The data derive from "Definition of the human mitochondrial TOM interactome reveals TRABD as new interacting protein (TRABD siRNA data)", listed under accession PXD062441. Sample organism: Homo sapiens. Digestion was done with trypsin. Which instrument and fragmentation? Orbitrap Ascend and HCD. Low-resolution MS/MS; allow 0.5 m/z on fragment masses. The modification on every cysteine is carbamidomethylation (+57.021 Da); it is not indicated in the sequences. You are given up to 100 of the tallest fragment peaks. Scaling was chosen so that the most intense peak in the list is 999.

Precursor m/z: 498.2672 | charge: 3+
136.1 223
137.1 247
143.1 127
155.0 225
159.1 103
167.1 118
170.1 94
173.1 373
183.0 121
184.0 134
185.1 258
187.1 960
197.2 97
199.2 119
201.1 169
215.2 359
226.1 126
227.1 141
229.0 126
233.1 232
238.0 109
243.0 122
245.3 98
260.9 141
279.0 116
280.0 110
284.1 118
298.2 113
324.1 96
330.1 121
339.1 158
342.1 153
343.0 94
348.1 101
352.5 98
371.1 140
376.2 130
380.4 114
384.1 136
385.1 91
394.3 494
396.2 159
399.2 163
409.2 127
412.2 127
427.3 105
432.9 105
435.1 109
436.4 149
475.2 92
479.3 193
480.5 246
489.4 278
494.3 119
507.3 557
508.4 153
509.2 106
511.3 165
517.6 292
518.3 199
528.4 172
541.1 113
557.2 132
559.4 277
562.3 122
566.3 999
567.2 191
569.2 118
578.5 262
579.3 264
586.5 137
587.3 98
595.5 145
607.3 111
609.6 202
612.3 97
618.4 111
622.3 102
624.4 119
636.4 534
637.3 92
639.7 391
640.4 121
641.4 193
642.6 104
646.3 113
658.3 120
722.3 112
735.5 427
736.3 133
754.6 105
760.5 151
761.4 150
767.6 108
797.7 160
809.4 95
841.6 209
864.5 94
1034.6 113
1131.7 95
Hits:
- TLFPGTDHIDQLK[+8.0142] - 0.99
Modifications: a heavy SILAC label on K13 | Monoisotopic mass: 1491.7813 Da | Precursor mass error: -1.0 ppm | Explained intensity: 23% | Order not shown by the fragments: T1-L2, T6-H8, Q11-L12
What each peak is: 137.1 -> y_1-H2O, 155.0 -> y_1, 187.1 -> a_2, 197.2 -> b_2-H2O, 215.2 -> b_2, 396.2 -> y_3, 489.4 -> y_8++, 511.3 -> y_4, 566.3 -> y_10++, 624.4 -> y_5, 639.7 -> y_11++, 1034.6 -> y_9